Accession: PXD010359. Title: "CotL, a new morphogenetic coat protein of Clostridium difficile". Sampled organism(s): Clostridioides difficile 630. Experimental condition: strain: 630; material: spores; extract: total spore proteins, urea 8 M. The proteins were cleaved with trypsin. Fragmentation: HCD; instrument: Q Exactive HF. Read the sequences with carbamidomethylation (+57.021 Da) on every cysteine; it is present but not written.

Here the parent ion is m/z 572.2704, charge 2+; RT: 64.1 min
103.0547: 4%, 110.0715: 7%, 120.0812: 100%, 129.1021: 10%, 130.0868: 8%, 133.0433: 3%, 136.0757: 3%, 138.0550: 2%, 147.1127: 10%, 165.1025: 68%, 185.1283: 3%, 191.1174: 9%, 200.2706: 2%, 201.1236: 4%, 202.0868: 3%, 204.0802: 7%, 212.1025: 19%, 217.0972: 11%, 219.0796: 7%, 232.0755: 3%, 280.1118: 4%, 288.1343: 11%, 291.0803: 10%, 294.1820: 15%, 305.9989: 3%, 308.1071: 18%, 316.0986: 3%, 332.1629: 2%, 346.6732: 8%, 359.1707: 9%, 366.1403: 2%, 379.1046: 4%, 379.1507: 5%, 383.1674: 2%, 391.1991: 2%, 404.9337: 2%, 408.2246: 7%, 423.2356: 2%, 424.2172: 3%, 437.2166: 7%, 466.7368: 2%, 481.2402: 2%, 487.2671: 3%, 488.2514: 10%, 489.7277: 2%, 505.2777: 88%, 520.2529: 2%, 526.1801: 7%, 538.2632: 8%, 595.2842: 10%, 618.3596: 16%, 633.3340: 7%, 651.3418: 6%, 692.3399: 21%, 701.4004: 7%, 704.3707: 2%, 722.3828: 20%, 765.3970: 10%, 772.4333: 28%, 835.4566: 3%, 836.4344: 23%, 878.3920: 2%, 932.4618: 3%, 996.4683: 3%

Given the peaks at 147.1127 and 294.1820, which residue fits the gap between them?
The match is phenylalanine (F): gap 147.0693, residue mass 147.0684.

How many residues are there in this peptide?
9 amino acid residues.

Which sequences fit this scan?
FCAM[+15.9949]IPNFK
How sure: 99%

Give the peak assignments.
imm. F	120.08
y1-H2O	129.10
y1-NH3	130.09
imm. C(cam)	133.04
y1	147.11
int CA-CO	204.08
int PN	212.10
int AM[+15.9949]	219.08
int CA	232.08
a2	280.11
y2	294.18
b2	308.11
int AM[+15.9949]I	332.16
int PNF	359.17
y3-NH3	391.20
y3	408.22
y4-H2O	487.27
y4-NH3	488.25
y4	505.28
b4	526.18
y5	618.36
y6-CH4SO	701.40
y6	765.40
y7-CH4SO	772.43
y7	836.43
y8-CH4SO	932.46
y8	996.47
Probably mixed in: DIAHTLALADPNGNYK, 3+, precursor 571.62. Ions: y3 424.22, b4 437.22, y4 481.24, b5 538.26, y5 595.28, y6 692.34, b7 722.38